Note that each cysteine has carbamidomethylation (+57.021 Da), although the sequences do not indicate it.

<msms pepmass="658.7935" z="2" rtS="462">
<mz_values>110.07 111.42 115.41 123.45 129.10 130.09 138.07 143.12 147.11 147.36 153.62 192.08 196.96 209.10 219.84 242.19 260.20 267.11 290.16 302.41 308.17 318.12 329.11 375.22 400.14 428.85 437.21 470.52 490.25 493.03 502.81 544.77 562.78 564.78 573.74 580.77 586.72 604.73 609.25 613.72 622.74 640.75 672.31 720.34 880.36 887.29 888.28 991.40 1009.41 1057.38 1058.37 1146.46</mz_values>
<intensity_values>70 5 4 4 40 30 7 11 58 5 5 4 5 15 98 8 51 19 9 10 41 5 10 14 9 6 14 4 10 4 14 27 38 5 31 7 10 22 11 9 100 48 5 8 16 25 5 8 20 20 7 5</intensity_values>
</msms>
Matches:
1. VAHECTEDDLK	99%
Calculated mass: 1315.5714 Da
Backbone bonds with an ion: 9 of 10
From protein: Single-stranded nucleic acid-binding protein (SBP1, P10080)
Residues: 44-54
Organism: Saccharomyces cerevisiae
Labelled peaks:
mz,ion
110.07,Imm-H
129.10,y1-H2O
130.09,y1-NH3
143.12,a2
147.11,y1
209.10,internal AH
242.19,y2-H2O
260.20,y2
267.11,internal HE
290.16,b3-H2O
308.17,b3
375.22,y3
437.21,b4
490.25,y4
573.74,y9++
609.25,y10++
720.34,y6
880.36,y7
991.40,y8-H2O
1009.41,y8
1057.38,b9
1146.46,y9

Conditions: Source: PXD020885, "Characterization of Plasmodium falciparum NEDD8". The sample analysed here came from Saccharomyces cerevisiae. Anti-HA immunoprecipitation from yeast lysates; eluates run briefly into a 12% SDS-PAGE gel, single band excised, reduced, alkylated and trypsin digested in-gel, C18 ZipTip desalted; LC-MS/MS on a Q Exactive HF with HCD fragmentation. Conditions of this sample: strain: BY4741; material: anti-HA immunoprecipitate of cell lysate; genotype: rub1 deletion expressing HA-tagged P. falciparum NEDD8; treatment: anti-HA immunoprecipitation; medium: YPD; extract: in-gel tryptic digest. The digest was prepared with trypsin. Measured on Q Exactive HF (HCD).